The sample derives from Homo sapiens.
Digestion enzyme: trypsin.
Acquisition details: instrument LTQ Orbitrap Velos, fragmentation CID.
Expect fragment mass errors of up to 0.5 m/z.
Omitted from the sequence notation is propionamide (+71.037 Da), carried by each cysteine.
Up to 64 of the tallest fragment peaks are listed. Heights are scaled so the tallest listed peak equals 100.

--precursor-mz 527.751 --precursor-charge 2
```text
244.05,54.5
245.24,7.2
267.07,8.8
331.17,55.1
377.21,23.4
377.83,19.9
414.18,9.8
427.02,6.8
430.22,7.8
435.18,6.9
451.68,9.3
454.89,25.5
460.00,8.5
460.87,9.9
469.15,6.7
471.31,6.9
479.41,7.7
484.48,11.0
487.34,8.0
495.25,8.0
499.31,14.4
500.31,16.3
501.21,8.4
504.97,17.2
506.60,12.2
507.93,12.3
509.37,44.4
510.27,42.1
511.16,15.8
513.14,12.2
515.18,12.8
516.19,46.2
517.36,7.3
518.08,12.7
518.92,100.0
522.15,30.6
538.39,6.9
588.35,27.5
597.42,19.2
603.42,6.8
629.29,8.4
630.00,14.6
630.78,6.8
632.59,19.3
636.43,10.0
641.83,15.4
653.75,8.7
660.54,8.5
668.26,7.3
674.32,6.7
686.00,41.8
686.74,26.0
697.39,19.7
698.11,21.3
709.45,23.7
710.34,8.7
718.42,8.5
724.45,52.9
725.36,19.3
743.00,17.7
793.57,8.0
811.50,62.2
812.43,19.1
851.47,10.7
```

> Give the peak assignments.
244.05 y2 +PQ | 331.17 y3 +S | 538.39 b5 | 724.45 b6 +W | 811.50 b7 +S | 851.47 y7-NH3 | 499.31 y8 2+ or y4-H2O | 518.92 parent-H2O 2+ | 725.36 b6 isotope | 812.43 b7 isotope

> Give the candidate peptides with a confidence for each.
GETHLWSPQ (prob. 99%)

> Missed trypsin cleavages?
No.

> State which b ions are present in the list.
b5, b6 and b7.